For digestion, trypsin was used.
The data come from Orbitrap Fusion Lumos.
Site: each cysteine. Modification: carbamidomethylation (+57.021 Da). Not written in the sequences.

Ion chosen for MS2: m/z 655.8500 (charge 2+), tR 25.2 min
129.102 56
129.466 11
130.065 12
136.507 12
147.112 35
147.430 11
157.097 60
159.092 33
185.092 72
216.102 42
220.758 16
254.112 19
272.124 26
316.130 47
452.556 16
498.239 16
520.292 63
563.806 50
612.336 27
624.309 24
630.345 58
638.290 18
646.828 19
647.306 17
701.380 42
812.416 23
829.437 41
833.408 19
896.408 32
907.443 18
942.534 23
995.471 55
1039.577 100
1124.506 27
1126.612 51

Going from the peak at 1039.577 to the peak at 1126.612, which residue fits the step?
Here the gap is 87.035, a match for serine (S) with its residue mass of 87.032.

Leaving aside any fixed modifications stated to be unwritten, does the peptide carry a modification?
Modifications to report: none.

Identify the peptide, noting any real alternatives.
SPSPLQAPEKEK (99%)

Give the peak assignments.
129.102 y1-H2O | 147.112 y1 | 157.097 a2 | 185.092 b2 | 254.112 b3-H2O | 272.124 b3 | 520.292 y9^2 | 563.806 y10^2 | 612.336 y11^2 | 630.345 y5 | 701.380 y6 | 812.416 y7-NH3 | 829.437 y7 | 907.443 b9 | 942.534 y8 | 1039.577 y9 | 1126.612 y10

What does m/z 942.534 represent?
The peak at m/z 942.534 is the ion y8, which here means the last 8 residues (LQAPEKEK), charge 1+.

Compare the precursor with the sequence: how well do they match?
Against the calculated m/z of 655.8512, the error is -1.8 ppm.

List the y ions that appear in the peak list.
y1, y5, y6, y7, y8, y9, y10 and y11.

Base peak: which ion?
It is y9 at m/z 1039.577: the last 9 residues (PLQAPEKEK), charge 1+.